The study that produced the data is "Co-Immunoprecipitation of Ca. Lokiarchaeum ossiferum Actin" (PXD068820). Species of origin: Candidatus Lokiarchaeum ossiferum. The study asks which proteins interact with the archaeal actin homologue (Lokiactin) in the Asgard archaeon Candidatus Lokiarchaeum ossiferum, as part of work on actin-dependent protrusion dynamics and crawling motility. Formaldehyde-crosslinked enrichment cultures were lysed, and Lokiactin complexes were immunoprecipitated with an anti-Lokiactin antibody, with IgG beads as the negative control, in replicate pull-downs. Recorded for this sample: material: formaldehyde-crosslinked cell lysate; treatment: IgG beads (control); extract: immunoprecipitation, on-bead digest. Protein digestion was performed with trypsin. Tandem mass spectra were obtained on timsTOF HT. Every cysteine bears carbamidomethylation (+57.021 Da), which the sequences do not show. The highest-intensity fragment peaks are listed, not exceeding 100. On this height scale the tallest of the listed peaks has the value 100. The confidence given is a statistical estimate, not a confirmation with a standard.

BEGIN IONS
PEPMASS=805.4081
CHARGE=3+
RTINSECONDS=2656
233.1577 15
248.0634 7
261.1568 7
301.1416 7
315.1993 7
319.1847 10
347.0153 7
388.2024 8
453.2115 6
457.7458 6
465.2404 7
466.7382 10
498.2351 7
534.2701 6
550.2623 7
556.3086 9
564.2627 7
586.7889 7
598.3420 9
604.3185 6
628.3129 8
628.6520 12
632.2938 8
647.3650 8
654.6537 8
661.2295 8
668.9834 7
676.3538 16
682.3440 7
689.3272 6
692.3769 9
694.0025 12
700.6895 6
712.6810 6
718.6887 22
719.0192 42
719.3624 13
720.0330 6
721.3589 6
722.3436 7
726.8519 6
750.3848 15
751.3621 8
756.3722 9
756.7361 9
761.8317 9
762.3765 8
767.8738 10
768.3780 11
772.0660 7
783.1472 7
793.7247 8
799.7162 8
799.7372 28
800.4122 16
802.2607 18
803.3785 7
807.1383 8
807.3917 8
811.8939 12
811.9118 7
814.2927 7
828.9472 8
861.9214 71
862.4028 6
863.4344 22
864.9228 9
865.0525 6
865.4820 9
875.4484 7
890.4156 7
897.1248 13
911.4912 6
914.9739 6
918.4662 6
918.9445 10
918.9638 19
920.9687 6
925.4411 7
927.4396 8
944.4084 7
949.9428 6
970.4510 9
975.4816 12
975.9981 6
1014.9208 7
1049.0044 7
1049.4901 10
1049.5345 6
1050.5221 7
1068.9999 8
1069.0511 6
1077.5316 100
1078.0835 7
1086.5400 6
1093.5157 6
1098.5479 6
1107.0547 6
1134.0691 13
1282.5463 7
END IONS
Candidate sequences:
#1 FLGFNLTSGGHLTHGSHVNFSGK (0.90)
Error: +4.0 ppm; Protein: Serine hydroxymethyltransferase (glyA, A0ABY6HW69); Residues: 115-137; Organism: Candidatus Lokiarchaeum
Peaks accounted for:
875.4484,y8
466.7382,y9²⁺
767.8738,y15²⁺
861.9214,y17²⁺
918.4662,y18²⁺
975.4816,y19²⁺
1049.0044,y20²⁺
1077.5316,y21²⁺
718.6887,y21³⁺
1134.0691,y22²⁺
261.1568,b2
465.2404,b4
692.3769,b6
534.2701,y5-H2O
1068.9999,y21-NH3²⁺
863.4344,b8-NH3
799.7372,prec-NH3³⁺
719.0192,y21³⁺ 13C
768.3780,y15²⁺ 13C